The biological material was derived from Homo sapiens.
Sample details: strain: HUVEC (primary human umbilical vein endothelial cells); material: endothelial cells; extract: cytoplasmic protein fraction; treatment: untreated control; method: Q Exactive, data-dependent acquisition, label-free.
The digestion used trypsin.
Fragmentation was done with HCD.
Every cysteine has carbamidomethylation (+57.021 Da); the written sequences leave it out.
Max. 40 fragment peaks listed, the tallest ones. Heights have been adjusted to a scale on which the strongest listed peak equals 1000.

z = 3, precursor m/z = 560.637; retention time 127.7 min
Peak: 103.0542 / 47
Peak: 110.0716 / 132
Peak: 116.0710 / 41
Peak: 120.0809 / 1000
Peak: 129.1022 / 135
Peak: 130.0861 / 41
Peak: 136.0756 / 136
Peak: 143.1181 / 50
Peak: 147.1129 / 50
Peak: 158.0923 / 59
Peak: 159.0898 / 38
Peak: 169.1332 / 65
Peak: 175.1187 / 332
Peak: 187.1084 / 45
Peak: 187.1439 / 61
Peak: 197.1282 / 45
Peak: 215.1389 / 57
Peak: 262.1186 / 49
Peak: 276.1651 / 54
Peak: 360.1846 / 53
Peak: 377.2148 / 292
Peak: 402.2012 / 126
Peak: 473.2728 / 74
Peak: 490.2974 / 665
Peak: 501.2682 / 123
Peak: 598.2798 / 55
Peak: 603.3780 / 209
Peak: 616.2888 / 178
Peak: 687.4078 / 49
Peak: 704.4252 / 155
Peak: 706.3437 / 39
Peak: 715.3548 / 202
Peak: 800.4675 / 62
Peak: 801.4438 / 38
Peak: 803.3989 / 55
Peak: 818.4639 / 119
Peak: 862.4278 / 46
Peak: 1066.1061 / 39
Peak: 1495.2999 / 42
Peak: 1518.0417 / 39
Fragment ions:
mz,ion
120.0809,immonium F
158.0923,y1-NH3
175.1187,y1
187.1439,int TI-CO
197.1282,int TI-H2O
215.1389,int TI
262.1186,int FN
276.1651,y2
360.1846,y3-NH3
377.2148,y3
402.2012,b4
473.2728,y4-NH3
490.2974,y4
501.2682,b5
598.2798,b6-H2O
603.3780,y5
616.2888,b6
687.4078,y6-NH3
704.4252,y6
715.3548,b7
800.4675,y7-H2O
801.4438,y7-NH3
818.4639,y7
862.4278,b8
Best candidate: KGTDVN(deam)VFNTILTTR
Confidence: 99%
Molecular formula: C73H122N20O25 | Monoisotopic mass: 1678.8890 Da | Matched intensity: 80% | Backbone bonds with an ion: 11 of 14 | Protein match: Annexin A1 (ANXA1, P04083) | Organism: Homo sapiens | Residues the ladder does not order: K1-D4